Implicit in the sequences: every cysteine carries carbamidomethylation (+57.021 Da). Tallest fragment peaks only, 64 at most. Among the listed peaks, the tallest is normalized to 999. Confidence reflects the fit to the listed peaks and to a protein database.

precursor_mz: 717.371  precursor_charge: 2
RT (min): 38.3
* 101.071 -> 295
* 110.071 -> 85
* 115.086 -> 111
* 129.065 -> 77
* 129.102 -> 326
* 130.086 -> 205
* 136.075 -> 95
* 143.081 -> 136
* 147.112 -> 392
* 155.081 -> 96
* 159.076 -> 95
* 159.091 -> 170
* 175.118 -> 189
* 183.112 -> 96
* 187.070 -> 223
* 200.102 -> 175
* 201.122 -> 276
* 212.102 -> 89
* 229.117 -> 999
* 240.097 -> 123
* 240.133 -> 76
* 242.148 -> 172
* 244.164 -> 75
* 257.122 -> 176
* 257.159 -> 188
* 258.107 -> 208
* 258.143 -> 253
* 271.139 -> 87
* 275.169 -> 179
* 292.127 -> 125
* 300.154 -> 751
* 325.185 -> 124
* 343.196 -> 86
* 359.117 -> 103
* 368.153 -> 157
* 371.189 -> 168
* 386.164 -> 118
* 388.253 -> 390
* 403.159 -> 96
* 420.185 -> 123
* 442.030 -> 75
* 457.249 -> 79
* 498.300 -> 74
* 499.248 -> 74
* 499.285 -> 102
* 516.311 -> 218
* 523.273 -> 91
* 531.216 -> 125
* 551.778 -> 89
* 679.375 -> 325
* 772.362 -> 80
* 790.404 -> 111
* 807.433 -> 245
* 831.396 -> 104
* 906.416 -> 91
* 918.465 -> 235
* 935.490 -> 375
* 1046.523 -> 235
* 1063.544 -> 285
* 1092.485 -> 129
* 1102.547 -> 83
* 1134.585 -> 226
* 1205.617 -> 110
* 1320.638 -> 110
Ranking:
1. IDAAQQQYQLQK (confident)
Modified residues: none | Matched intensity: 78% | Protein match: ADP-ribosylation factor interacting protein 2b (ARFIP2, A0A671WJQ3) | Location: 299-310 | Organism: Sparus aurata | Neutral mass: 1432.727 Da | Order not shown by the fragments: none
Peak labels:
* 101.07 = imm Q
* 115.09 = AA-CO internal
* 129.10 = y(1)-H2O+
* 130.09 = y(1)-NH3+
* 136.08 = imm Y
* 143.08 = AA internal
* 147.11 = y(1)+
* 159.08 = DA-CO internal
* 187.07 = DA internal
* 200.10 = AQ internal
* 201.12 = a(2)+
* 229.12 = b(2)+
* 242.15 = QL internal
* 257.12 = QQ internal
* 257.16 = y(2)-H2O+
* 258.11 = DAA internal
* 258.14 = y(2)-NH3+
* 271.14 = AAQ internal
* 275.17 = y(2)+
* 292.13 = QY internal
* 300.15 = b(3)+
* 343.20 = a(4)+
* 371.19 = b(4)+
* 386.16 = DAAQ internal
* 388.25 = y(3)+
* 420.19 = QQY internal
* 498.30 = y(4)-H2O+
* 499.25 = b(5)+
* 499.29 = y(4)-NH3+
* 516.31 = y(4)+
* 679.38 = y(5)+
* 790.40 = y(6)-NH3+
* 807.43 = y(6)+
* 918.47 = y(7)-NH3+
* 935.49 = y(7)+
* 1046.52 = y(8)-NH3+
* 1063.54 = y(8)+
* 1134.59 = y(9)+
* 1205.62 = y(10)+
* 1320.64 = y(11)+

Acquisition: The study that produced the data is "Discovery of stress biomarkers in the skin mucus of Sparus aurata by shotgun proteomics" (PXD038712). The sample was sourced from Sparus aurata. Recorded for this sample: material: skin mucus; treatment: hypoxia. Digestion was done with trypsin. Data were collected on Q Exactive.